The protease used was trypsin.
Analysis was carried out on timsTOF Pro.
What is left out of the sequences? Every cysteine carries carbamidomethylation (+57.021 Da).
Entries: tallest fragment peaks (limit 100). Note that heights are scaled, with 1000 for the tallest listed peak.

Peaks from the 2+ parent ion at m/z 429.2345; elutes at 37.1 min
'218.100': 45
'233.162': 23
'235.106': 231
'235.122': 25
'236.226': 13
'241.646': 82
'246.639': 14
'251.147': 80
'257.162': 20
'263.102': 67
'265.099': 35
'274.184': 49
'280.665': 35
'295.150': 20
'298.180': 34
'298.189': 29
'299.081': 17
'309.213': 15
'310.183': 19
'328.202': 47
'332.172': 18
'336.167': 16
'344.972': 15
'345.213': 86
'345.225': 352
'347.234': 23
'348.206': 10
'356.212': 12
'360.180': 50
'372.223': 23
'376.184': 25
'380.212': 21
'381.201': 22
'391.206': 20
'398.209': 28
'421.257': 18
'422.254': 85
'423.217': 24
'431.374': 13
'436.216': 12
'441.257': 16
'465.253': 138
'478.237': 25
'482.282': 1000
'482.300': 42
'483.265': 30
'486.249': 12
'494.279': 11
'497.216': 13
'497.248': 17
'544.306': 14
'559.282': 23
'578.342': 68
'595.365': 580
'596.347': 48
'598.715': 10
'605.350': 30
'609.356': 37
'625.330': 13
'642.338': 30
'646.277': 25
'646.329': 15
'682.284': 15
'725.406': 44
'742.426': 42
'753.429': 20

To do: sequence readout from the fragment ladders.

The precursor at m/z 429.2345, charge 2+, has a neutral mass of 856.454 Da.

Take water plus a proton (19.018) as the start and read the y series from the C-terminus:
y2 274.184: +255.166 = a gap that may be R + V (this step gives no order)
y3 345.225: +71.041 = A
y4 482.282: +137.057 = H
y5 595.365: +113.083 = L/I
y6 742.426: +147.061 = F
Last y ion to whole peptide (MH+): 115.04 = D

b ladder, starting at 1.007 for a proton, read from the N-terminus:
b2 263.102: +262.095 = a gap that may be D + F, or M + M (this step gives no order)
b3 376.184: +113.082 = L/I

These steps get as far as DFLHA<gap 255.166>, leaving the gaps open. L is written for L/I.

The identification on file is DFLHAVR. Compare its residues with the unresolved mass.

255.166 Da is VR, whose residues add up to 255.170.
Whole peptide: calculated 856.456 Da, measured 856.454.

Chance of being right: 95%
Peak labels: 274.184 -> y2; 345.225 -> y3; 482.282 -> y4; 241.646 -> y4++; 595.365 -> y5; 298.189 -> y5++; 742.426 -> y6; 263.102 -> b2; 376.184 -> b3; 257.162 -> y2-NH3; 328.202 -> y3-NH3; 465.253 -> y4-NH3; 578.342 -> y5-NH3; 725.406 -> y6-NH3; 235.106 -> a2; 251.147 -> internal LH; 421.257 -> internal LHAV